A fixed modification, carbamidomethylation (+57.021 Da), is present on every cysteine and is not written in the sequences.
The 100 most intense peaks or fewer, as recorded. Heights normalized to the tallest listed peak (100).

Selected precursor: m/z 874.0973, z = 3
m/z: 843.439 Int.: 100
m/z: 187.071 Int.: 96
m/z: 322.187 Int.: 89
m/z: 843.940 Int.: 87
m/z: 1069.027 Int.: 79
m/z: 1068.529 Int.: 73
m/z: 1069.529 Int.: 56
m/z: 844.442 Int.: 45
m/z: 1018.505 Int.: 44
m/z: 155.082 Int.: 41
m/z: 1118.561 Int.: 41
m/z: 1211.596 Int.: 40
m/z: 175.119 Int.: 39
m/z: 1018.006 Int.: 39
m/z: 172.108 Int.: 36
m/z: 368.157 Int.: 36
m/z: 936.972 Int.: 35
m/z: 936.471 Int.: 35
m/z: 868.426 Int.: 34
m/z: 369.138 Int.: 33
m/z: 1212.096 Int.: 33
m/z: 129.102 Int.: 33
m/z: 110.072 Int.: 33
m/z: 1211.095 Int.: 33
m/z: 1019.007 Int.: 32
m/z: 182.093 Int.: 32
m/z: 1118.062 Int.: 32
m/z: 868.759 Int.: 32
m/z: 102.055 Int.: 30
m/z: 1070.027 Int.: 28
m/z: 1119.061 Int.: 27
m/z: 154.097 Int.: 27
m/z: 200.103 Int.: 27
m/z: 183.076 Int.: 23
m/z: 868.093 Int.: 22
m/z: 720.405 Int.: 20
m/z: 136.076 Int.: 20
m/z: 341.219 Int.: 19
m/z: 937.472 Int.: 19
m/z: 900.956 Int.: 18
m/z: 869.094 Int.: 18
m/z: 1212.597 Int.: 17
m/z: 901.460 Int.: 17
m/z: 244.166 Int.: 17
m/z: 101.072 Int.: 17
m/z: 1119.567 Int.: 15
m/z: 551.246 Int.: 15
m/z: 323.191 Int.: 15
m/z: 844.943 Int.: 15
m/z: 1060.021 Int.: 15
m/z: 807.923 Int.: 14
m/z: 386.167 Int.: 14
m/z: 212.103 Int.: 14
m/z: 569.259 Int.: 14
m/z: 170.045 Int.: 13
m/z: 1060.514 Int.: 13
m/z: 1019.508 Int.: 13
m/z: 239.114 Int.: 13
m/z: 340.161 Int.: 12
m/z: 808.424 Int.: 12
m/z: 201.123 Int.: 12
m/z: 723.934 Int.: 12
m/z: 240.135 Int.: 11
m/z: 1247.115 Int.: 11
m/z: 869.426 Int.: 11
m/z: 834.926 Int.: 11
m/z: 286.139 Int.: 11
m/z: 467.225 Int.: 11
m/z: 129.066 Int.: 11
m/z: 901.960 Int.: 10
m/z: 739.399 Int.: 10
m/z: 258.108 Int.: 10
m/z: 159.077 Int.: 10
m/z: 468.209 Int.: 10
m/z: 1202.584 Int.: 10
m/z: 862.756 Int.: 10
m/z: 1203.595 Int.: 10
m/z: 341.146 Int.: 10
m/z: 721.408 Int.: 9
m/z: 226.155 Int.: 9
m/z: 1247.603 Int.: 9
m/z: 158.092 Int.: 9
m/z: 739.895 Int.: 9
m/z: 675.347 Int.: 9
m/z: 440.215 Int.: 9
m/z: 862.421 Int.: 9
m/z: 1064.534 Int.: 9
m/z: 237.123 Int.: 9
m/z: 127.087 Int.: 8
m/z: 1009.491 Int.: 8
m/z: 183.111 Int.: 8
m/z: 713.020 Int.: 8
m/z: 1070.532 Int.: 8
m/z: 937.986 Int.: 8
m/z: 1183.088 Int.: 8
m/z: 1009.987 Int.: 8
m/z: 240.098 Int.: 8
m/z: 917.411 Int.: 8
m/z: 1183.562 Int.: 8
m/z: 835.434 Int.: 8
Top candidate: QAGEVTYADAHKERTNEGVIEFR, probability 0.99
Mods: none; Monoisotopic mass: 2619.2677 Da; Matched intensity: 83%; Cleavages seen: 13 of 22; Protein: Serine/arginine-rich splicing factor 6 (SRSF6, Q13247); Species: Homo sapiens; Neutral mass: 2619.270 Da; Stretches of unproven order: Q1-A2, G3-E4, H11-K12, E13-R14, T15-E17, G18-E21
Fragment ions: 101.07 is a1, 102.06 is immonium E, 110.07 is immonium H, 129.07 is AG internal, 136.08 is immonium Y, 158.09 is y1-NH3, 159.08 is GE-CO internal, 172.11 is a2, 175.12 is y1, 182.09 is b2-H2O, 183.08 is b2-NH3, 183.11 is VT-H2O internal, 187.07 is GE internal, 200.10 is b2, 201.12 is VT internal, 239.11 is b3-H2O, 240.10 is b3-NH3, 258.11 is AGE internal, 286.14 is GEV internal, 322.19 is y2, 323.19 is y2 M+1, 368.16 is b4-H2O, 369.14 is b4-NH3, 386.17 is b4, 467.23 is b5-H2O, 468.21 is b5-NH3, 569.26 is b6-NH3, 675.35 is y11²⁺, 720.41 is y6, 721.41 is y6 M+1, 807.92 is y13²⁺, 808.42 is y13²⁺ M+1, 834.93 is y14-NH3²⁺, 835.43 is y14-NH3²⁺ M+1, 843.44 is y14²⁺, 843.94 is y14²⁺ M+1, 844.44 is y14²⁺ M+2, 844.94 is y14²⁺ M+3, 868.09 is p-H2O³⁺, 868.43 is p-H2O³⁺ M+1, 868.76 is p-H2O³⁺ M+2, 869.09 is p-H2O³⁺ M+3, 900.96 is y15²⁺, 901.46 is y15²⁺ M+1, 901.96 is y15²⁺ M+2, 936.47 is y16²⁺, 936.97 is y16²⁺ M+1, 937.47 is y16²⁺ M+2, 1009.49 is y17-NH3²⁺, 1009.99 is y17-NH3²⁺ M+1, 1018.01 is y17²⁺, 1018.51 is y17²⁺ M+1, 1019.01 is y17²⁺ M+2, 1019.51 is y17²⁺ M+3, 1060.02 is y18-NH3²⁺, 1060.51 is y18-NH3²⁺ M+1, 1064.53 is y9, 1068.53 is y18²⁺, 1069.03 is y18²⁺ M+1, 1069.53 is y18²⁺ M+2, 1070.03 is y18²⁺ M+3, 1118.06 is y19²⁺, 1118.56 is y19²⁺ M+1, 1119.06 is y19²⁺ M+2, 1119.57 is y19²⁺ M+3, 1202.58 is y21-NH3²⁺, 1211.10 is y21²⁺, 1211.60 is y21²⁺ M+1, 1212.10 is y21²⁺ M+2, 1212.60 is y21²⁺ M+3

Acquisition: Species: Homo sapiens. Conditions of this sample: material: peripheral blood mononuclear cells; treatment: inflammatory stimulation; extract: nuclear proteins; method: Q Exactive LC-MS/MS. The proteins had been digested by trypsin. The method of fragmentation was HCD.